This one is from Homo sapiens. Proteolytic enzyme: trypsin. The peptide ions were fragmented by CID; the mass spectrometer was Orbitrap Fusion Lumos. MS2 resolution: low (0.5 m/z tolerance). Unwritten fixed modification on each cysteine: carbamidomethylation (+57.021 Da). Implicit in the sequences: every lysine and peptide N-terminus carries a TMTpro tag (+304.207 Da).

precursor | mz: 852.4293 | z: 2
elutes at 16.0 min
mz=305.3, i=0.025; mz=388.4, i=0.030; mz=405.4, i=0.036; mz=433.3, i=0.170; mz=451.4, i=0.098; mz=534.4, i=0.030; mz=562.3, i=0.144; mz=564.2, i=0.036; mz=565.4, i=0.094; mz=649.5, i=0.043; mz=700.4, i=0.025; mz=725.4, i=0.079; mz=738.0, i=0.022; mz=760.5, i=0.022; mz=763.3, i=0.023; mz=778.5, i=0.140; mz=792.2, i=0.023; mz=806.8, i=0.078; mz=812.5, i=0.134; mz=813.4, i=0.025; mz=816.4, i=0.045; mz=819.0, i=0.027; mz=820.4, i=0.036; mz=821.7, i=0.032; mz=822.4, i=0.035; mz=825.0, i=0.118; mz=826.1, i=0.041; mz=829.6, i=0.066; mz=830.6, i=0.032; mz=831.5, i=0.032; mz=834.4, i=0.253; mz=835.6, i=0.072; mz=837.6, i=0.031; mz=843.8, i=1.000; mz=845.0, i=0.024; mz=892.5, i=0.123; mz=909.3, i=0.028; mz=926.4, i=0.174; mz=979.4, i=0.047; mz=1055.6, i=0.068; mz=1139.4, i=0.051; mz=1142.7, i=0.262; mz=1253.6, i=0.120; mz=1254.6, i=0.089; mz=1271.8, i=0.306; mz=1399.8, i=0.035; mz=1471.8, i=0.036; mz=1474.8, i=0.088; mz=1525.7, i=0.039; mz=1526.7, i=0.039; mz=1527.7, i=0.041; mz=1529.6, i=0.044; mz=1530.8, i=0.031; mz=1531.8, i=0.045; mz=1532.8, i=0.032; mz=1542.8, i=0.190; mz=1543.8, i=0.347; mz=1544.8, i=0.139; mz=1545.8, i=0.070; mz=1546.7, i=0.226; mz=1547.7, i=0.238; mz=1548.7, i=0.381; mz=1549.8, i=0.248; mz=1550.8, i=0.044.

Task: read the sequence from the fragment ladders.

The 2+ precursor at m/z 852.4293 corresponds to a neutral mass of 1702.844 Da.

Start at 19.018 (water plus a proton) and follow the y series from the C-terminus:
y1 451.4: +432.4 = K(+304.21)
y2 565.4: +114.0 = N
y3 725.4: +160.0 = C(+57.02)
y4 812.5: +87.1 = S
y5 926.4: +113.9 = N
y6 1055.6: +129.2 = E
y7 1142.7: +87.1 = S
y8 1271.8: +129.1 = E
MH+ minus the last y ion: 432.1 = Q with the terminal +304.21

b ladder, starting at 1.007 for a proton, read from the N-terminus:
b1 433.3: +432.3 = Q with the terminal +304.21
b2 562.3: +129.0 = E
b3 649.5: +87.2 = S
b4 778.5: +129.0 = E
b5 892.5: +114.0 = N
b6 979.4: +86.9 = S
b8 1253.6: +274.2 = a gap that fits C(+57.02) + N, or H + H (order open)
From the final b ion to the full peptide (MH+, water subtracted): 432.2 = K(+304.21)

QESENSCNK, calculated mass 1702.844 Da, is the peptide that was matched.

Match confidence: near certain
Identified fragments:
451.4	y1+ +K
565.4	y2+ +N
725.4	y3+ +C
812.5	y4+ +S
926.4	y5+ +N
1055.6	y6+ +E
1142.7	y7+ +S
1271.8	y8+ +E
433.3	b1+ +Q
562.3	b2+ +E
649.5	b3+ +S
778.5	b4+ +E
892.5	b5+ +N
979.4	b6+ +S
1253.6	b8+ +CN
760.5	b4-H2O+
405.4	a1+
534.4	a2+
843.8	precursor-H2O++
813.4	y4+ isotope